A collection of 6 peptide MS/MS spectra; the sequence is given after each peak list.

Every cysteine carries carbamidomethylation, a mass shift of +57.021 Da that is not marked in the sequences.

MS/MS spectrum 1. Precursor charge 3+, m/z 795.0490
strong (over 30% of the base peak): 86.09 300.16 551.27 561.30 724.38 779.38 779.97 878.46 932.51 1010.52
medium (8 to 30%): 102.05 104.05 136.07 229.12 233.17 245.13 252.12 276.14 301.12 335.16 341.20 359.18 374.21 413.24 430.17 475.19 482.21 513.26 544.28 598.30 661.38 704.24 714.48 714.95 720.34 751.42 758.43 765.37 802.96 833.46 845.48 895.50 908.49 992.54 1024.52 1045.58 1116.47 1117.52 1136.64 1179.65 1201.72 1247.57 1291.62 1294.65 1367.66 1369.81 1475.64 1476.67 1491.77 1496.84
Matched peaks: 86.09 imm(L/I), 229.12 b2+, 300.16 b3+, 413.24 b4+, 544.28 y5-NH3+, 561.30 y5+, 724.38 y6+, 908.49 y8+, 1116.47 b10+, 1475.64 b13+
Peptide: LDAITDEENDMLDLAYGLTDR
Estimated confidence: 0.90
Bond coverage: 7 of 20
Species: Homo sapiens
Residues the ladder does not order: L1-D2, T5-D10, M11-D13, L14-A15, G17-R21

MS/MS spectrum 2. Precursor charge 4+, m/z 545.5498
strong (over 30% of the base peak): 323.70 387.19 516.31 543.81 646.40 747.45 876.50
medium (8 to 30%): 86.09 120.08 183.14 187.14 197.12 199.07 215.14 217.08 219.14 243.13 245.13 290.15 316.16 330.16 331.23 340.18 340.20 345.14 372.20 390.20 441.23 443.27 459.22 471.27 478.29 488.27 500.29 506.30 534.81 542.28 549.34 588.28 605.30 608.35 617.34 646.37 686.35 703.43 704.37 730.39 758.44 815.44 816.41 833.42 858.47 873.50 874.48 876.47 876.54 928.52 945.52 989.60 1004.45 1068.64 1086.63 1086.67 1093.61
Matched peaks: 215.14 a2+, 290.15 internal-AFA, 323.70 y6++, 331.23 y3+, 345.14 internal-QSE, 372.20 b3-H2O+, 390.20 b3+, 471.27 b4-H2O+, 500.29 internal-PAFAI, 534.81 y10-H2O++, 543.81 y10++, 549.34 y5+, 608.35 y11-H2O++, 617.34 b5+, 646.40 y6+, 686.35 b6-H2O+, 704.37 b6+, 747.45 y7+, 833.42 b7+, 858.47 y8-H2O+, 876.47 y8+, 1086.63 y10+
Peptide: ELFVQSEIFPLETPAFAIK
Estimated confidence: 0.99
Bond coverage: 10 of 18
Species: Homo sapiens
Residues the ladder does not order: E1-F3, V4-Q5, I8-F9, P10-L11, A15-F16, A17-K19

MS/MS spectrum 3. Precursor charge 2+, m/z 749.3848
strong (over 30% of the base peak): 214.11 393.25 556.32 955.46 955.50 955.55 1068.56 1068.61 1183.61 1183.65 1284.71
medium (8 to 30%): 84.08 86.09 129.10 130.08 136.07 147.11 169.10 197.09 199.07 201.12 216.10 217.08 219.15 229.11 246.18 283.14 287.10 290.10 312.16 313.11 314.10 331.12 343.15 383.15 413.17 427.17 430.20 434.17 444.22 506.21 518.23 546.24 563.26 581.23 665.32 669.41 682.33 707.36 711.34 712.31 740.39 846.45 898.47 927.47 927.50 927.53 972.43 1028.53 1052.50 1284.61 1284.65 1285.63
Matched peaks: 214.11 b2+, 246.18 y2+, 393.25 y3+, 413.17 b4-NH3+, 430.20 b4+, 556.32 y4+, 669.41 y5+, 740.39 prec-H2O++, 898.47 y7+, 955.50 y8+, 1068.56 y9+, 1183.61 y10+, 1284.65 y11+
Peptide: VNTDLGNDLYFVK
Estimated confidence: 0.99
Bond coverage: 9 of 12
Species: Homo sapiens
Residues the ladder does not order: V1-N2, N7-D8, V12-K13

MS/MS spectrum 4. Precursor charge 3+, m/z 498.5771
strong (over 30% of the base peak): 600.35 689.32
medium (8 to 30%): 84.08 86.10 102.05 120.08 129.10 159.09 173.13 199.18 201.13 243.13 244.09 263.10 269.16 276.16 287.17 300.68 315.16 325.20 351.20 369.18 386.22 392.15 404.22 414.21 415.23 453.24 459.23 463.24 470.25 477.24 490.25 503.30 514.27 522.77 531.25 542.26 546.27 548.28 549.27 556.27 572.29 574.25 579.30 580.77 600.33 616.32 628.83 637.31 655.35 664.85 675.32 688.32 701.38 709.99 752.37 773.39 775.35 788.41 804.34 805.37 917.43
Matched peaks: 86.10 imm(L/I), 102.05 imm(E), 120.08 imm(F), 276.16 y2+, 300.68 y5++, 315.16 b4+, 351.20 y6++, 386.22 y3-H2O+, 404.22 y3+, 459.23 y8++, 600.35 y5+, 675.32 y12++, 701.38 y6+, 788.41 y7+
Peptide: GSGIFDESTPVQTR
Estimated confidence: 0.90
Bond coverage: 8 of 13
Species: Homo sapiens
Residues the ladder does not order: G1-S2, G3-I4, F5-D6, P10-V11, T13-R14

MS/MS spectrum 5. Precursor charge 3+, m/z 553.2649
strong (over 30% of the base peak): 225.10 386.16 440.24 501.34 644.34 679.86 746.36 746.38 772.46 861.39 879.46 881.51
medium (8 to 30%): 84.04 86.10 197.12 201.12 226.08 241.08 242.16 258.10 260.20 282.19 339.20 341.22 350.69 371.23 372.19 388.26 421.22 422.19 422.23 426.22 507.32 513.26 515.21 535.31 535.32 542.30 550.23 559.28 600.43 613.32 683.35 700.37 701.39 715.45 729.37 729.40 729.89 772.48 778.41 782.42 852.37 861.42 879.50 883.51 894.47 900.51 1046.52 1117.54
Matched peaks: 86.10 imm(L/I), 226.08 b2-H2O+, 260.20 y2+, 371.23 y3-NH3+, 388.26 y3+, 501.34 y4+, 715.45 y6+, 772.46 y7+, 900.51 y8+
Peptide: ENPCQEQGDVIQIK
Estimated confidence: 0.90
Bond coverage: 6 of 13
Species: Homo sapiens
Residues the ladder does not order: E1-E6, D9-V10, I13-K14

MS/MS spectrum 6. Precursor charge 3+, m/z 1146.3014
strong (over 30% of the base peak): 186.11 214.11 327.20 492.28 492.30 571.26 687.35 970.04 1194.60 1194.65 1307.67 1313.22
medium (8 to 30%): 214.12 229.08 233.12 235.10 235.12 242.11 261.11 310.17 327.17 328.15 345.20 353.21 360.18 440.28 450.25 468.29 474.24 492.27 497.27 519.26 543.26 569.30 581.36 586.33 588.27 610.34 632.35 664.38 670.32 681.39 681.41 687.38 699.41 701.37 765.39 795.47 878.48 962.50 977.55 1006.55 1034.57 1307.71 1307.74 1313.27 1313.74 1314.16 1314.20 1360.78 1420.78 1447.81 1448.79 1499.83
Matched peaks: 214.12 b2+, 440.28 b4+, 474.24 internal-PYVN, 492.30 y4+, 569.30 y10++, 610.34 b6-H2O+, 681.39 b7-H2O+, 687.35 internal-PYVNNV, 699.41 b7+, 765.39 y7+, 795.47 b8-NH3+, 878.48 y8+, 970.04 y18++, 977.55 y9+, 1194.60 y11+, 1307.67 y12+, 1313.22 y24++, 1420.78 y13+, 1448.79 y27++
Peptide: NVLITSALPYVNNVPHLGNIIGCVLSADVFAR
Estimated confidence: 0.90
Bond coverage: 14 of 31
Species: Homo sapiens
Residues the ladder does not order: N1-V2, S6-A7, P9-V14, P15-N19, S26-D28, V29-R32

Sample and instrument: Organism: Homo sapiens. Deep proteome profiling of a human induced pluripotent stem cell line by single-shot LC-MS/MS on a two-meter monolithic silica C18 capillary column without prefractionation. there are no experimental groups. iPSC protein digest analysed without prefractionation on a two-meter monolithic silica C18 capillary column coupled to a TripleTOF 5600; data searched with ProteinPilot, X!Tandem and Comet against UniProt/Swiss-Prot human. Peptides were produced with trypsin as the protease. For these measurements the instrument was TripleTOF 5600.